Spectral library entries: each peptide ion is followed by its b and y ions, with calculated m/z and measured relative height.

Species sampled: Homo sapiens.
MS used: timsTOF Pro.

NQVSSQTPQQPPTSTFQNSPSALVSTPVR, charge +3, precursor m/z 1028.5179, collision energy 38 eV
993.518 <100> (y19(2+)),
1170.103 <67> (y22(2+)),
1098.517 <58> (b10),
1220.627 <57> (y23(2+)),
658.388 <54> (y6),
842.509 <53> (y8),
644.300 <47> (b6),
745.348 <46> (b7),
1227.669 <40> (y12),
771.472 <37> (y7),
802.426 <37> (y15(2+))

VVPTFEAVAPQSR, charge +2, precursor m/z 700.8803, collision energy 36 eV
728.405 <100> (y7),
558.299 <68> (y5),
487.262 <33> (y4),
657.368 <32> (y6),
1202.616 <26> (y11),
1105.564 <21> (y10),
857.448 <21> (y8),
1004.516 <7> (y9)

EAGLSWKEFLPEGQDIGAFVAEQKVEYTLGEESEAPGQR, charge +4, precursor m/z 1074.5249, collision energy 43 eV
772.399 <100> (b7),
960.969 <94> (y17(2+)),
1219.595 <87> (y22(2+)),
528.289 <83> (y5),
1248.106 <73> (y23(2+)),
1123.560 <72> (b21(2+)),
1444.711 <70> (b13),
901.441 <66> (b8),
372.685 <65> (y7(2+)),
1184.077 <64> (y21(2+)),
1365.692 <64> (b25(2+)),
873.406 <60> (y8),
1110.543 <59> (y20(2+)),
457.252 <55> (y4),
1252.111 <50> (b23(2+)),
1172.554 <48> (y11),
1687.796 <48> (b15),
1161.594 <45> (b10),
657.331 <45> (y6),
1273.602 <45> (y12),
744.363 <30> (y7),
1002.449 <10> (y9),
1059.470 <8> (y10)

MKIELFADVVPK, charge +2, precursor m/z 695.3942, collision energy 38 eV
442.302 <100> (y4),
1047.554 <73> (b9),
948.486 <69> (b8),
1130.646 <67> (y10),
244.166 <62> (y2),
775.435 <62> (y7),
833.459 <52> (b7),
557.329 <50> (y5),
615.353 <40> (b5),
1017.562 <38> (y9),
1146.623 <34> (b10),
628.366 <30> (y6),
888.519 <8> (y8)

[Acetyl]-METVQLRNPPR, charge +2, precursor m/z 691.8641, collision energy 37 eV
1014.504 <100> (b8),
483.267 <80> (y4),
369.224 <58> (y3),
404.149 <43> (b3),
503.217 <29> (b4)

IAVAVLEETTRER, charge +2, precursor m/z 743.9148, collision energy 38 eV
454.302 <100> (b5),
1033.527 <61> (y8),
1203.633 <58> (y10),
561.310 <52> (y4),
920.443 <44> (y7),
355.234 <39> (b4),
1183.668 <19> (b11)